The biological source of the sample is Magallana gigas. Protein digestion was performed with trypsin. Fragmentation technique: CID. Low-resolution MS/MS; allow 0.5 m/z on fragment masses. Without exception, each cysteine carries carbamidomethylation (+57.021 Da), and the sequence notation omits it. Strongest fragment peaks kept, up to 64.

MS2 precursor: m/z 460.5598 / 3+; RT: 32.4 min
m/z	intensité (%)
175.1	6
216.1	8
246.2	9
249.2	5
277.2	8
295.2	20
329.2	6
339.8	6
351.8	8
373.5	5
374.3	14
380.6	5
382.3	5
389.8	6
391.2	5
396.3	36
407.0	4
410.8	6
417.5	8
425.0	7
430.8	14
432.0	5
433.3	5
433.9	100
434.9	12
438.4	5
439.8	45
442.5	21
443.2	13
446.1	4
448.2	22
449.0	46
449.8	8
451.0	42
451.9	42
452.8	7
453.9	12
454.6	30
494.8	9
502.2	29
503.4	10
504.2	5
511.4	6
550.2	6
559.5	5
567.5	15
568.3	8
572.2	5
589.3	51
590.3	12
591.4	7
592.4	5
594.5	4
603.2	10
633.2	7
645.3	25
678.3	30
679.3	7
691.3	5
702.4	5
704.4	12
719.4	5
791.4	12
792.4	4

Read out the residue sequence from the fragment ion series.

The precursor ion (m/z 460.5598, charge 3+) has a neutral mass of 1378.658 Da.

From the C-terminus, the y series, with water plus one proton (19.018) as its origin:
y1 175.1: +156.1 = R
y2 246.2: +71.1 = A
y3 374.3: +128.1 = K/Q
y4 502.2: +127.9 = K/Q
y5 589.3: +87.1 = S
y6 702.4: +113.1 = L/I
Gap between the last y ion and the whole peptide (MH+): 677.3 = a stretch of undetermined residues

b ions read from the N-terminal end; the starting point is a proton (1.007):
b(n) 550.2: +549.2 = a stretch of undetermined residues
b(n) 678.3: +128.1 = K/Q
b(n) 791.4: +113.1 = L/I

Putting the steps together: [549.2](K/Q)LS(K/Q)(K/Q)AR. This is not a full sequence. Each L may be isoleucine.

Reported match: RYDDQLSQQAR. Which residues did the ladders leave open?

The gap of 549.2 is RYDD, calculated 549.218.
The whole peptide comes to 1378.659 Da, against 1378.658 measured.

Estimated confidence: very strong
Peak labels:
y1: 175.1
y2: 246.2
y5^2+: 295.2
b5^2+: 339.8
y6^2+: 351.8
y3: 374.3
b6^2+: 396.3
b7-H2O^2+: 430.8
b7^2+: 439.8
p-H2O^3+: 454.6
b8-H2O^2+: 494.8
y4: 502.2
y4 M+1: 503.4
b4: 550.2
y5: 589.3
y5 M+1: 590.3
b10^2+ or y10-H2O^2+: 603.2
b5: 678.3
b5 M+1: 679.3
y6: 702.4
b6: 791.4
b6 M+1: 792.4